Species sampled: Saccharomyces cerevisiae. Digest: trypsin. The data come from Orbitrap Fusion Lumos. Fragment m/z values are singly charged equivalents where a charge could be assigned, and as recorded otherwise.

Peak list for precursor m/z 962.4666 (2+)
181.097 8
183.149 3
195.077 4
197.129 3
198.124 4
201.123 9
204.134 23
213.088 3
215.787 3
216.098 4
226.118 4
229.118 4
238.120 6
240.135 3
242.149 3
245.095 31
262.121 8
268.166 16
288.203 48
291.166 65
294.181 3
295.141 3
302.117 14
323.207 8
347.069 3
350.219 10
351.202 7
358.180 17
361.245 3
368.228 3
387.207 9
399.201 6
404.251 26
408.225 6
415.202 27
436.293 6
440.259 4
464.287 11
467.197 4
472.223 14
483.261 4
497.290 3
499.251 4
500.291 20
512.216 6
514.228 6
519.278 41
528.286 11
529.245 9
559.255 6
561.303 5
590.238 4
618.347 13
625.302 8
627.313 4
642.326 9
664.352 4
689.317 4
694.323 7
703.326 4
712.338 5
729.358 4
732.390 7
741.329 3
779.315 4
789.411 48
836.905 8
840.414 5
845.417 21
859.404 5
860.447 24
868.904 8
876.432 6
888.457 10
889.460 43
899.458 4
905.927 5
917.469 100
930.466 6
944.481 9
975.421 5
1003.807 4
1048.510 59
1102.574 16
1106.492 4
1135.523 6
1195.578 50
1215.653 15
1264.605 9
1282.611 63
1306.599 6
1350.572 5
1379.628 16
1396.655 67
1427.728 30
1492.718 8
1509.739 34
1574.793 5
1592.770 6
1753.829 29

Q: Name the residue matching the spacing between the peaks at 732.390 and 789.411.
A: Gap: 57.021 | Match: glycine (G) | Residue mass: 57.021

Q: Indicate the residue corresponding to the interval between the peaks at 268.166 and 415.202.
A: A gap of 147.036 fits methionine (M) with oxidation, residue mass 147.035.

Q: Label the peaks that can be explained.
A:
mz,ion
204.134,y2
291.166,y3
404.251,y4
519.278,y5
618.347,y6
732.390,y7
789.411,y8
860.447,y9
917.469,y10
1048.510,y11
1195.578,y12
1282.611,y13
1396.655,y14
1509.739,y15
1753.829,y17
905.927,y18^2
268.166,b3
415.202,b4
528.286,b5
642.326,b6
729.358,b7
876.432,b8
1135.523,b11
1306.599,b13
899.458,y10-18
1264.605,y13-18
1379.628,y14-17
1492.718,y15-17
1592.770,y16-64
868.904,y17-17^2
351.202,b4-64
464.287,b5-64
625.302,b6-17
712.338,b7-17
859.404,b8-17
387.207,a4
500.291,a5
930.466,prec-64^2
201.123,IS internal
229.118,DI internal
245.095,PM[Oxidation] internal
302.117,GPM[Oxidation] internal
358.180,PM[Oxidation]L internal
472.223,PM[Oxidation]LN internal
559.255,PM[Oxidation]LNS internal

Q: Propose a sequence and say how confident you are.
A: LGPM[Oxidation]LNSFMGAGNVDISGK [confident]

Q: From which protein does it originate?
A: ATPase GET3 (GET3, Q12154), residues 197 to 215.

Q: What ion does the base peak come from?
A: The peak at m/z 917.469 comes from y10, that is, the last 10 residues (GAGNVDISGK), charge 1+.

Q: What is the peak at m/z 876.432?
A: At m/z 876.432: b8, corresponding to the first 8 residues (LGPMLNSF), charge 1+.